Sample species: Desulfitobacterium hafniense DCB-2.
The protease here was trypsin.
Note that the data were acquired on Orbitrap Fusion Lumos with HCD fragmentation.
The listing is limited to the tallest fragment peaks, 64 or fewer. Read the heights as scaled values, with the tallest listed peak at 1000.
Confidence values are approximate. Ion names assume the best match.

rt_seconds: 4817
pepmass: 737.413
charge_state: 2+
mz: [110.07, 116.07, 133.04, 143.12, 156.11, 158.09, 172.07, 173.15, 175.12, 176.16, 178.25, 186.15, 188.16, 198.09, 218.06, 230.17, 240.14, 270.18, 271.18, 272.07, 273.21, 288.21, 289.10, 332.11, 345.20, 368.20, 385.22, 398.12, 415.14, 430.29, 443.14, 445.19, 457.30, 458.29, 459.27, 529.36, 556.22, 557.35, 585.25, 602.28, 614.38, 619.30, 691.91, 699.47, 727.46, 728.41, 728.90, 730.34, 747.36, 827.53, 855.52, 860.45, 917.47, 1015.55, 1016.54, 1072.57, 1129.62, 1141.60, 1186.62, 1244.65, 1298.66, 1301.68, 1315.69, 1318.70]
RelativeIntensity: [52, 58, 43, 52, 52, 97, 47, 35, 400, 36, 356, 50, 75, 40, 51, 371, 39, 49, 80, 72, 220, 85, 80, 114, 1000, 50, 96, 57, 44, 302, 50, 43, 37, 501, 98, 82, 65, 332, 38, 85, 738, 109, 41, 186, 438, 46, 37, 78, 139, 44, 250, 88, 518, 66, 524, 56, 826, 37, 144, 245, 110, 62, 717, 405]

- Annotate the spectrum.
  b(1)+ (345.20) | y(10)+ (1129.62) | b(4)+ (614.38) | y(9)+ (1016.54) | y(8)+ (917.47) | b(2)+ (458.29) | b(5)+ (727.46) | y(1)+ (175.12) | tag ion (230.17) | b(3)+ (557.35) | a(2)+ (430.29) | b(6)+ (855.52) | a(5)+ (699.47) | b(9)+ (1186.62) | y(6)+ (747.36) | internal-C[Carbamidomethyl]GN (332.11) | y(5)+ (619.30) | y(4)+ (459.27) | y(1)-NH3+ (158.09) | y(3)-NH3+ (385.22) | y(7)+ (860.45) | y(2)+ (288.21) | y(5)-NH3+ (602.28) | a(3)+ (529.36) | y(2)-NH3+ (271.18) | internal-QC[Carbamidomethyl] (289.10) | y(6)-NH3+ (730.34) | b(7)+ (1015.55) | b(8)+ (1072.57) | internal-C[Carbamidomethyl]G (218.06) | internal-IVG (270.18) | internal-GN (172.07) | prec-H2O++ (728.41) | a(6)+ (827.53) | imm C(cam) (133.04) | internal-C[Carbamidomethyl]GNL (445.19) | prec-NH3++ (728.90)

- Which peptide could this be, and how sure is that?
  [TMT6plex]-DIVGIQC[Carbamidomethyl]GNLR (confidence 0.99)

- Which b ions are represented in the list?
  b1, b2, b3, b4, b5, b6, b7, b8 and b9.